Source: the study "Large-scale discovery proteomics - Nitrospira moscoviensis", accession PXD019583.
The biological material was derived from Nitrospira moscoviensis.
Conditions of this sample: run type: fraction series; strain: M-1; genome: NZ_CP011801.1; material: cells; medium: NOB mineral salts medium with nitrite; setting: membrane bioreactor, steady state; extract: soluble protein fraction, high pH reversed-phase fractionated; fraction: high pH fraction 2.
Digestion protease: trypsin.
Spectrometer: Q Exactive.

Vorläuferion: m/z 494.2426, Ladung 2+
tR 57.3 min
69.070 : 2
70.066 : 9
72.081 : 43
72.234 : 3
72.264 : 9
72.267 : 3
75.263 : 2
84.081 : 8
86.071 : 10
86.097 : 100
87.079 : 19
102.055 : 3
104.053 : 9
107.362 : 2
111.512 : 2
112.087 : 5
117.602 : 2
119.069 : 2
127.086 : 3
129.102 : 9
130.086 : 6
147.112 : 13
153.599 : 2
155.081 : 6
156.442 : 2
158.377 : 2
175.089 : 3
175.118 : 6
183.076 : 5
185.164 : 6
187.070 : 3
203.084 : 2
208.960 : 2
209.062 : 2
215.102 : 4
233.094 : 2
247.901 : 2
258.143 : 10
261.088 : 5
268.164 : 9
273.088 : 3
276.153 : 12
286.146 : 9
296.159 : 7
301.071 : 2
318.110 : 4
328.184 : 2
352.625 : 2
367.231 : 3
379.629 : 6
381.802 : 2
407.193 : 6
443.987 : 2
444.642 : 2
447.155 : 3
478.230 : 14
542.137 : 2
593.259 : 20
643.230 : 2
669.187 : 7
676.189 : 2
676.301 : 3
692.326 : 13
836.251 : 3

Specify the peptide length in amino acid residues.
It contains 9 residues.

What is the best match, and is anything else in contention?
[Gln->pyro-Glu]-QAIVDAMEK (prob. 99%)

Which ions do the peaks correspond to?
72.08: imm V
84.08: imm K-NH3
86.10: imm L/I
102.06: imm E
104.05: imm M
129.10: y1-H2O
130.09: y1-NH3
147.11: y1
155.08: a2
175.09: internal AM-CO
183.08: b2
187.07: internal DA
203.08: internal AM
215.10: internal VD
233.09: internal ME-CO
258.14: y2-H2O
261.09: internal ME
268.16: a3
276.15: y2
296.16: b3
318.11: internal DAM
328.18: internal IVD
407.19: y3
447.16: internal DAME
478.23: y4
593.26: y5
692.33: y6

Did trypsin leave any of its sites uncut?
None were missed.

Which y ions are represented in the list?
y1, y2, y3, y4, y5 and y6.